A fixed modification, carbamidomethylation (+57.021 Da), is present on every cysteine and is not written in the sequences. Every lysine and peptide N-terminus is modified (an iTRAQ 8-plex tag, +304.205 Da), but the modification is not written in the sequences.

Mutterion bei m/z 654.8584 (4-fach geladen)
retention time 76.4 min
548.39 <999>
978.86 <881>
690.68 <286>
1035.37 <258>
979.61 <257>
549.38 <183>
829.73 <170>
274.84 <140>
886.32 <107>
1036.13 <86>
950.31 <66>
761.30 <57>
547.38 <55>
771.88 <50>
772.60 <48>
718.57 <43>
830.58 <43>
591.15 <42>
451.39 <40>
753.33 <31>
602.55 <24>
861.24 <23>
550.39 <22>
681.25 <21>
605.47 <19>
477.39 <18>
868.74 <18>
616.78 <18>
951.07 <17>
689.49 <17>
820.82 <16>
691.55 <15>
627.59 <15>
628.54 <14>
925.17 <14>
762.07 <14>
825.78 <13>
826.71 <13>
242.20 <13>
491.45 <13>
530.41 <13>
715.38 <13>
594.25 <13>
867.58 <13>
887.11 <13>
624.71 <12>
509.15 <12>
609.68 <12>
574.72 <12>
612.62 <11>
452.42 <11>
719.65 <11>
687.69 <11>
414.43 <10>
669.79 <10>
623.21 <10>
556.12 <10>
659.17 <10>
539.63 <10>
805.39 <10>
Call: GDM[Oxidation]EPSLEHLLDIQGLPK (almost certain)
Mods: oxidation on M3 | Formula: C101[13C]14H190N28[15N]2O36S | Calculated monoisotopic mass: 2615.4090 Da | Error: -1.7 ppm | Protein match: Transmembrane and ubiquitin-like domain-containing protein 2 (Tmub2, Q4FZV7) | Location: 127-144 | Measured neutral mass: 2615.404 Da | Residues the ladder does not order: G1-E4, P5-L11
Annotation: 274.84: y(2)++, 451.39: y(1)+, 452.42: y(1)+ iso1, 548.39: y(2)+, 549.38: y(2)+ iso1, 718.57: y(4)+, 719.65: y(4)+ iso1, 753.33: b(4)+, 771.88: b(11)++, 829.73: b(12)++, 886.32: b(13)++, 950.31: b(14)++, 978.86: b(15)++, 1035.37: b(16)++

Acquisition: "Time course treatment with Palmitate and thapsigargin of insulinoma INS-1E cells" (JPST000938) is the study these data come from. This one is from Rattus rattus. Sample details: material: INS-1E insulinoma cells; strain: INS-1E. Digestion was done with trypsin. Instrument: LTQ Orbitrap Velos, CID. Fragment tolerance: 0.5 m/z.